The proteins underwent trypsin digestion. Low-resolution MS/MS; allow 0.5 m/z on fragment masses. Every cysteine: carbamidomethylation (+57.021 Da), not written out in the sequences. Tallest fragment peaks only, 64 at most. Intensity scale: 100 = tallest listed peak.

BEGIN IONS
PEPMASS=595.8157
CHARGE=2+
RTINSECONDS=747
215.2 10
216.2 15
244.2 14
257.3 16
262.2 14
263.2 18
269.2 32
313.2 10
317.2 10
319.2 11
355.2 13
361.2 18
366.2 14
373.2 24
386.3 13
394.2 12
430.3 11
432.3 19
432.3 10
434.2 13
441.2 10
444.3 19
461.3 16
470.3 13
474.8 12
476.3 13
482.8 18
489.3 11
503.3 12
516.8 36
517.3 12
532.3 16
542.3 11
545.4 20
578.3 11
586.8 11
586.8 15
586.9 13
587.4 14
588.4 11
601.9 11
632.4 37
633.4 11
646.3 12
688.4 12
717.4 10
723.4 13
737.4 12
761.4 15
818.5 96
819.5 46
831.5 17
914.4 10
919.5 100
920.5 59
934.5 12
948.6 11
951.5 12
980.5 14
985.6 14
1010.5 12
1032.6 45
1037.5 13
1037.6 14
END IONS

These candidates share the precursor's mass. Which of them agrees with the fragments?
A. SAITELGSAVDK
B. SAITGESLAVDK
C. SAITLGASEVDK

SAITGESLAVDK, choice B. How many b and y ions match? 8 for A, 13 for B and 7 for C.

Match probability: 99%
Matched peaks: 244.2 = a3 or y2-H2O | 262.2 = y2 | 355.2 = b4-H2O | 361.2 = y3 | 373.2 = b4 | 430.3 = b5 | 432.3 = y4 | 516.8 = y10(2+) | 545.4 = y5 | 586.8 = p-H2O(2+) | 632.4 = y6 | 633.4 = y6 isotope | 646.3 = b7 | 761.4 = y7 | 818.5 = y8 | 819.5 = y8 isotope | 919.5 = y9 | 920.5 = y9 isotope | 1032.6 = y10